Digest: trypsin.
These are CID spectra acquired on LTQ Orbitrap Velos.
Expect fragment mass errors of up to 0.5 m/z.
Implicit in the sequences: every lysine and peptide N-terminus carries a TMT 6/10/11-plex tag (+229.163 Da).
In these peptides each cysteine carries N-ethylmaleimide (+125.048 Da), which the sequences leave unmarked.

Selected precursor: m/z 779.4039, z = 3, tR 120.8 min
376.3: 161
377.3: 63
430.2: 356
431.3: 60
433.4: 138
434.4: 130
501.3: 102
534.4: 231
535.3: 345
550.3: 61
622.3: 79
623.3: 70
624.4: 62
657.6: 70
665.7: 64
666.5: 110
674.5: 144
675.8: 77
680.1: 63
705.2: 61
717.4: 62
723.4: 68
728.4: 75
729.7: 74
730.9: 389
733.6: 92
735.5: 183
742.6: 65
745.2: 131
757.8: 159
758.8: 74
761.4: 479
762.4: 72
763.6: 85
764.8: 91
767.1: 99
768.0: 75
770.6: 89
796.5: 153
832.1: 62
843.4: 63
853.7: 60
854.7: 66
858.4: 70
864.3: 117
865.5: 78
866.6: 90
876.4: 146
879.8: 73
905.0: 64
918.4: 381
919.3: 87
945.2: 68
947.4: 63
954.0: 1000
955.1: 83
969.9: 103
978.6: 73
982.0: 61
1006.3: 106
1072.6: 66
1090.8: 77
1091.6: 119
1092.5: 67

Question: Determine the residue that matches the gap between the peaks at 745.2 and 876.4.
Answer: The interval measures 131.2 and matches methionine (M), residue mass 131.0.

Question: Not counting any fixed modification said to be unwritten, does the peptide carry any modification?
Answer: No modification to report.

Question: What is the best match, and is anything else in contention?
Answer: LDQAASYLQQLMDEAPSAR (99%)

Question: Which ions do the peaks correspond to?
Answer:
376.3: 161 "?"
377.3: 63 "?"
430.2: 356 "y(4)"
431.3: 60 "y(4) iso1"
433.4: 138 "?"
434.4: 130 "?"
501.3: 102 "y(5)"
534.4: 231 "?"
535.3: 345 "?"
550.3: 61 "?"
622.3: 79 "?"
623.3: 70 "?"
624.4: 62 "?"
657.6: 70 "?"
665.7: 64 "?"
666.5: 110 "?"
674.5: 144 "b(10)(2+)"
675.8: 77 "?"
680.1: 63 "y(12)(2+)"
705.2: 61 "?"
717.4: 62 "?"
723.4: 68 "?"
728.4: 75 "?"
729.7: 74 "?"
730.9: 389 "b(11)(2+)"
733.6: 92 "?"
735.5: 183 "?"
742.6: 65 "?"
745.2: 131 "y(7)"
757.8: 159 "?"
758.8: 74 "?"
761.4: 479 "y(13)(2+)"
762.4: 72 "?"
763.6: 85 "?"
764.8: 91 "?"
767.1: 99 "?"
768.0: 75 "?"
770.6: 89 "?"
796.5: 153 "?"
832.1: 62 "?"
843.4: 63 "?"
853.7: 60 "?"
854.7: 66 "?"
858.4: 70 "y(8)-H2O"
864.3: 117 "?"
865.5: 78 "?"
866.6: 90 "?"
876.4: 146 "y(8)"
879.8: 73 "?"
905.0: 64 "?"
918.4: 381 "b(14)(2+)"
919.3: 87 "?"
945.2: 68 "?"
947.4: 63 "?"
954.0: 1000 "b(15)(2+)"
955.1: 83 "?"
969.9: 103 "?"
978.6: 73 "b(7)"
982.0: 61 "?"
1006.3: 106 "?"
1072.6: 66 "?"
1090.8: 77 "?"
1091.6: 119 "b(8)"
1092.5: 67 "b(8) iso1"

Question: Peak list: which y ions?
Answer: y4, y5, y7, y8, y12 and y13.

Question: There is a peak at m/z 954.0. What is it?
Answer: You are looking at b(15)(2+) at m/z 954.0, which corresponds to the first 15 residues (LDQAASYLQQLMDEA), charge 2+.

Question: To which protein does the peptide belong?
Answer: Valine--tRNA ligase, mitochondrial (Vars2, Q3U2A8), residues 1040 to 1058.

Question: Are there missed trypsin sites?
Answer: No missed cleavages.